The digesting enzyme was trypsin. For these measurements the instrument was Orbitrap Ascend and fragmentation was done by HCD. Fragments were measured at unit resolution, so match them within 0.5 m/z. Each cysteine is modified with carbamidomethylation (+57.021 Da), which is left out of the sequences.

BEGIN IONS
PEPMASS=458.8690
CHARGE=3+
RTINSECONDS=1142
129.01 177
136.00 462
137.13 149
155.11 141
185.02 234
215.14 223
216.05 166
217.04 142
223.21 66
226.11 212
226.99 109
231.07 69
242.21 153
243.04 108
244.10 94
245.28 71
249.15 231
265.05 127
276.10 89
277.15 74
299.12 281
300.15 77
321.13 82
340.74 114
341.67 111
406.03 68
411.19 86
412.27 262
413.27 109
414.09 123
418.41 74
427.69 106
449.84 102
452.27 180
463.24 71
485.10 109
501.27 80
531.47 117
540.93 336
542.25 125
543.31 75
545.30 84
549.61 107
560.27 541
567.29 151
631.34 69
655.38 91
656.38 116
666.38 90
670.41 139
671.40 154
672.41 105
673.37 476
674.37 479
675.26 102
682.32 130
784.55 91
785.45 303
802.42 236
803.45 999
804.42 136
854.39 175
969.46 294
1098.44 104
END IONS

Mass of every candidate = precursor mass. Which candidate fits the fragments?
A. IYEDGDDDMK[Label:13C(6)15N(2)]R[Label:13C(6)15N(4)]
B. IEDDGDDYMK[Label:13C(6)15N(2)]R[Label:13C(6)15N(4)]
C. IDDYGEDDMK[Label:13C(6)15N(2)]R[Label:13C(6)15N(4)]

A, sequence IYEDGDDDMK[Label:13C(6)15N(2)]R[Label:13C(6)15N(4)].

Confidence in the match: 99%
Marked peaks:
b5-H2O: 560.27
Imm-Y: 136.00
y9-H2O²⁺: 540.93
y8: 969.46
y1: 185.02
a2: 249.15
y3: 452.27
y7: 854.39
y4: 567.29
y5: 682.32
y8²⁺: 485.10
y9²⁺: 549.61
y7²⁺: 427.69
y9: 1098.44
y2: 321.13
b2: 277.15
y10²⁺: 631.34